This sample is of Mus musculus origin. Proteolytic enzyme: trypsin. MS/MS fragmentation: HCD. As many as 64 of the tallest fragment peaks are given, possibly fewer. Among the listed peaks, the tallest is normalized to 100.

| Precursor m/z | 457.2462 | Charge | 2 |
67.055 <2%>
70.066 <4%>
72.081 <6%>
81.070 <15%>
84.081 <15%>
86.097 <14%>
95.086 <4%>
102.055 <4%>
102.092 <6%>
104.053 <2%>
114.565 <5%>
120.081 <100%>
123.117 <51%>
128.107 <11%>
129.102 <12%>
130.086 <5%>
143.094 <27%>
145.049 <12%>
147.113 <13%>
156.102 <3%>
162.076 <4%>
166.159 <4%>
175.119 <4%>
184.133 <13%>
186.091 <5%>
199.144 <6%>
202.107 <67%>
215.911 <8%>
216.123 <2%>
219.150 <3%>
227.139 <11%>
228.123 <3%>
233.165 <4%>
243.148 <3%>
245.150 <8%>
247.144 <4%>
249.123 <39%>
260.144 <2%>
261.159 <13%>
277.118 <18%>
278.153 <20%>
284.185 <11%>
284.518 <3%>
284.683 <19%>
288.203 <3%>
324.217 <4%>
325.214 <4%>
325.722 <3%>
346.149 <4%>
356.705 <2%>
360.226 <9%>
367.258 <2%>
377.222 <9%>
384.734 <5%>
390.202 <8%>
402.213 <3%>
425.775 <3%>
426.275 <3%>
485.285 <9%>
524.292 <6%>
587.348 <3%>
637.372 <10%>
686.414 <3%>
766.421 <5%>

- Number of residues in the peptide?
  Residue count: 7.

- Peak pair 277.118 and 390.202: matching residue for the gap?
  Difference 113.084, in line with leucine or isoleucine (L/I) (residue mass 113.084).

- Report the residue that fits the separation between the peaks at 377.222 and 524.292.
  The gap is 147.070, which matches phenylalanine (F), residue mass 147.068.

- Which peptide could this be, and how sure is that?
  - FELFVMK | 0.99

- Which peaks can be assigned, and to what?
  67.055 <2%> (none)
70.066 <4%> (none)
72.081 <6%> (imm V)
81.070 <15%> (none)
84.081 <15%> (imm K-17)
86.097 <14%> (imm L/I)
95.086 <4%> (none)
102.055 <4%> (imm E)
102.092 <6%> (none)
104.053 <2%> (imm M)
114.565 <5%> (none)
120.081 <100%> (imm F)
123.117 <51%> (none)
128.107 <11%> (none)
129.102 <12%> (y1-18)
130.086 <5%> (y1-17)
143.094 <27%> (none)
145.049 <12%> (none)
147.113 <13%> (y1)
156.102 <3%> (none)
162.076 <4%> (none)
166.159 <4%> (none)
175.119 <4%> (none)
184.133 <13%> (none)
186.091 <5%> (none)
199.144 <6%> (none)
202.107 <67%> (none)
215.911 <8%> (none)
216.123 <2%> (none)
219.150 <3%> (none)
227.139 <11%> (none)
228.123 <3%> (none)
233.165 <4%> (none)
243.148 <3%> (none)
245.150 <8%> (none)
247.144 <4%> (none)
249.123 <39%> (a2)
260.144 <2%> (y2-18)
261.159 <13%> (none)
277.118 <18%> (b2)
278.153 <20%> (y2)
284.185 <11%> (none)
284.518 <3%> (none)
284.683 <19%> (none)
288.203 <3%> (none)
324.217 <4%> (none)
325.214 <4%> (none)
325.722 <3%> (none)
346.149 <4%> (none)
356.705 <2%> (none)
360.226 <9%> (internal-LFV)
367.258 <2%> (none)
377.222 <9%> (y3)
384.734 <5%> (none)
390.202 <8%> (b3)
402.213 <3%> (none)
425.775 <3%> (none)
426.275 <3%> (none)
485.285 <9%> (none)
524.292 <6%> (y4)
587.348 <3%> (none)
637.372 <10%> (y5)
686.414 <3%> (none)
766.421 <5%> (y6)

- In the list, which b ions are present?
  b2 and b3.

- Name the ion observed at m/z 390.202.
  The ion at m/z 390.202 is b3, corresponding to the first 3 residues (FEL), charge 1+.

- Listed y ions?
  y1, y2, y3, y4, y5 and y6.

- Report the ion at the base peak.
  The signal at m/z 120.081 corresponds to imm F, namely the immonium ion of phenylalanine.